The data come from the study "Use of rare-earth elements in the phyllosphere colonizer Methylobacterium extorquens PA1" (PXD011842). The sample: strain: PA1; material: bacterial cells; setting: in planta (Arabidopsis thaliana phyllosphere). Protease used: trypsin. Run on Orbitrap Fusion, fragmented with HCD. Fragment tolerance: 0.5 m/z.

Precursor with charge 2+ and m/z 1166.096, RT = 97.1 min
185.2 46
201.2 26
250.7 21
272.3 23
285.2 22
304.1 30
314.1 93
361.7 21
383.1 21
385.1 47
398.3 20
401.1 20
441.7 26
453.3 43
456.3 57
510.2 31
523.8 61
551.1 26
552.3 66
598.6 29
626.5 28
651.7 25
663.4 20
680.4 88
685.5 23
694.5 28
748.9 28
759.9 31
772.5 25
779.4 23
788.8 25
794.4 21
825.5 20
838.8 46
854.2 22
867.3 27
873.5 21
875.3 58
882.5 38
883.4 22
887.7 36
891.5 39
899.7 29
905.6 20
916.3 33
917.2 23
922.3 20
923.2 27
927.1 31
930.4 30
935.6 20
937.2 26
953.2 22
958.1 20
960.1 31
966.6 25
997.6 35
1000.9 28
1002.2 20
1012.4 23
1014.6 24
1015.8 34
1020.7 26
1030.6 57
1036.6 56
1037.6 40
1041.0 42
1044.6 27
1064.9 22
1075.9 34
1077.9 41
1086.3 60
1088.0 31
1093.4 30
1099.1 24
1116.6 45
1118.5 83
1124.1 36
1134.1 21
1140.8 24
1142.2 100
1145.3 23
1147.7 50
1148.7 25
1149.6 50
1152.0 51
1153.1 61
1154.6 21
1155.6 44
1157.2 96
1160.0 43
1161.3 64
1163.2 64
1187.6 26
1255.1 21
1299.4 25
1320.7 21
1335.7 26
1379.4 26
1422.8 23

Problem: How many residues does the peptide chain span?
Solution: Its length is 23 residues.

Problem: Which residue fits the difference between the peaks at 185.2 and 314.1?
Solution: Gap: 128.9 | Match: glutamate (E) | Residue mass: 129.0

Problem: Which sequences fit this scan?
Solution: IAEIAAGPDASSVLGEAVQTFER
Assignment confidence: 99%
Alternatives: none found

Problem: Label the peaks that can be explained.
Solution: b2 (185.2), y2 (304.1), b3 (314.1), y4 (552.3), b7 (626.5), y5-NH3 (663.4), y5 (680.4), y6 (779.4), b10-H2O (891.5), y19++ (953.2), y9 (1036.6), y9 iso1 (1037.6), y10 (1149.6), a13 (1154.6), prec-H2O++ (1157.2), y12 (1335.7), y13 (1422.8)

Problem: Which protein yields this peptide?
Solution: M3 family oligoendopeptidase (KEC54_15475, A0AAX3W9E2), residues 75 to 97; it is shared, with other genes numbering 2.

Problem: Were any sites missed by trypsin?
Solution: None.

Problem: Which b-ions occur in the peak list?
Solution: b2, b3 and b7.